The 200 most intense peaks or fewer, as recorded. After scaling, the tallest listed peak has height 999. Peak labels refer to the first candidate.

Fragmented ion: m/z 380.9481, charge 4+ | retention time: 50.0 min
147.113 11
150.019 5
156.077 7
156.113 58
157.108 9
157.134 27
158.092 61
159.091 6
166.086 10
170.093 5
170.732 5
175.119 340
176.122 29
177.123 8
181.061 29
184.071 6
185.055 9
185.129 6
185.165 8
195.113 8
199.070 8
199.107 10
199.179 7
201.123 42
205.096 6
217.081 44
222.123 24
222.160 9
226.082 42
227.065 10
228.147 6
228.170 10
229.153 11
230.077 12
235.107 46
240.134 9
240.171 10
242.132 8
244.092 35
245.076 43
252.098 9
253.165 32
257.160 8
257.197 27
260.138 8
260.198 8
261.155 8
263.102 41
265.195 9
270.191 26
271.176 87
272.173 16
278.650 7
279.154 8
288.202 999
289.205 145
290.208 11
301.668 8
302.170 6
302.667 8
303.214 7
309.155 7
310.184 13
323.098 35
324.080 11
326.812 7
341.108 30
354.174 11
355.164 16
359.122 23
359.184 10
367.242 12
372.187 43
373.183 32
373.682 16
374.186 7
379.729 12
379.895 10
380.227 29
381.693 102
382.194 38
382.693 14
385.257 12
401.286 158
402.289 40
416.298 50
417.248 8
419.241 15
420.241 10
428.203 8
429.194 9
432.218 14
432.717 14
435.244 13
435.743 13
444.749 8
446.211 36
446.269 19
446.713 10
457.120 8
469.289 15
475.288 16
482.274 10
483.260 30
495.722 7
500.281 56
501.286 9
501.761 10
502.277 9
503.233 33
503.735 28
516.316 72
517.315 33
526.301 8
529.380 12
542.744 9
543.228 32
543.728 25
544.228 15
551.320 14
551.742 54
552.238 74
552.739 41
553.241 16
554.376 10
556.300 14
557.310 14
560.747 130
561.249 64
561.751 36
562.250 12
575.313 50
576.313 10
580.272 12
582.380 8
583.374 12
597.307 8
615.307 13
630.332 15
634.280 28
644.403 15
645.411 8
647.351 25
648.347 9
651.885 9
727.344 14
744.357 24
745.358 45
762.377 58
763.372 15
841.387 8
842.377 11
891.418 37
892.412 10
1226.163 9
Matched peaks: 175.119: y1 +R, 288.202: y2 +L, 401.286: y3 +I, 516.316: y4 +D, 257.197: b2 +KK, 385.257: b3 +Q, 500.281: b4 +D, 647.351: b5 +F, 762.377: b6 +D, 891.418: b7 +E, 446.211: b7^2, 503.233: b8^2 +N, 560.747: b9^2 +D, 157.108: y1-H2O, 158.092: y1-NH3, 270.191: y2-H2O, 271.176: y2-NH3, 240.171: b2-NH3, 367.242: b3-H2O, 482.274: b4-H2O, 483.260: b4-NH3, 242.132: b4-NH3^2, 551.742: b9-H2O^2, 552.238: b9-NH3^2, 217.081: DE-CO internal, 227.065: DE-H2O internal, 230.077: ND internal, 235.107: DF-CO internal, 244.092: QD internal, 245.076: DE internal, 257.160: KQ internal, 263.102: DF internal, 341.108: DEN-H2O internal, 359.122: DEN internal, 372.187: KQD internal, 176.122: y1 isotope, 177.123: y1 2nd isotope, 289.205: y2 isotope, 290.208: y2 2nd isotope, 402.289: y3 isotope, 446.713: b7^2 isotope, 501.286: b4 isotope, 503.735: b8^2 isotope, 517.315: y4 isotope, 552.739: b9-NH3^2 isotope, 553.241: b9-NH3^2 2nd isotope, 561.249: b9^2 isotope, 561.751: b9^2 2nd isotope, 562.250: b9^2 3rd isotope
Ranking:
* KKQDFDENDILR: 0.99
Theoretical neutral mass: 1519.7631 Da
Precursor error: +0.1 ppm
Neutral mass: 1519.763 Da

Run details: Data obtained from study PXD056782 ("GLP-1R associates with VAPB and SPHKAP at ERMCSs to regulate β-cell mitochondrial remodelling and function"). This sample is of Rattus norvegicus origin. The digestion used trypsin. Fragment spectra were generated by HCD and measured on Q Exactive.